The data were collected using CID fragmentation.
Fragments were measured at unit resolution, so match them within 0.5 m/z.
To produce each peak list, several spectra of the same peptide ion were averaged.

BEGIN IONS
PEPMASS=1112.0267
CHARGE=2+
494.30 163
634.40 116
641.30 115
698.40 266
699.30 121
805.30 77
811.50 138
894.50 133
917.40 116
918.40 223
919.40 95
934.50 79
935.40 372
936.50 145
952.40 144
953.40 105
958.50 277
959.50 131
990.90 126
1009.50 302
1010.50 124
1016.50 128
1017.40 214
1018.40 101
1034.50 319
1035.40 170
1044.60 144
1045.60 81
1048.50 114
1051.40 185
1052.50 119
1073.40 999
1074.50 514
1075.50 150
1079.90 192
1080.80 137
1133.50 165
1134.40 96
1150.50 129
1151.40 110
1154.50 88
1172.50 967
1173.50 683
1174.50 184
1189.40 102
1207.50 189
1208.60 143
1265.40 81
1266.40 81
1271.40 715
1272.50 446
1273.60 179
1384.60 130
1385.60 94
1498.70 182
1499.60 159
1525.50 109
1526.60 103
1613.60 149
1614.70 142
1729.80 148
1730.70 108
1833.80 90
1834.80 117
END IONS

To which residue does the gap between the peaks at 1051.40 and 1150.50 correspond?
Difference 99.10, in line with valine (V) (residue mass 99.07).

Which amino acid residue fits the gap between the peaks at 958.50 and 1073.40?
The gap amounts to 114.90; the matching residue is aspartate (D) at residue mass 115.03.

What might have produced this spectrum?
GANFGYDNLVVDM(ox)LGFSIM(ox)K (near certain)

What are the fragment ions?
1073.40 → y9
1172.50 → y10
1271.40 → y11
1173.50 → y10 iso1
1074.50 → y9 iso1
1272.50 → y11 iso1
935.40 → b9-17
958.50 → y8
698.40 → y6
1051.40 → b10
1498.70 → y13
1133.50 → b11-17
494.30 → y4
1499.60 → y13 iso1
1613.60 → y14
1729.80 → b16
936.50 → b9-17 iso1
952.40 → b9
1614.70 → y14 iso1
811.50 → y7
959.50 → y8 iso1
1384.60 → y12
1150.50 → b11
990.90 → y17^2
699.30 → y6 iso1
1052.50 → b10 iso1
1834.80 → y16 iso1
917.40 → y16^2
641.30 → y5
1151.40 → b11 iso1
1525.50 → b14
1730.70 → b16 iso1
953.40 → b9 iso1
1526.60 → b14 iso1
1134.40 → b11-17 iso1
1385.60 → y12 iso1
1833.80 → y16
1154.50 → y10-18
1266.40 → b12 iso1
1265.40 → b12
934.50 → b9-18

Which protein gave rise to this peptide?
2-dehydro-3-deoxyphosphooctonate aldolase (kdsA, P0A715), residues 169 to 188.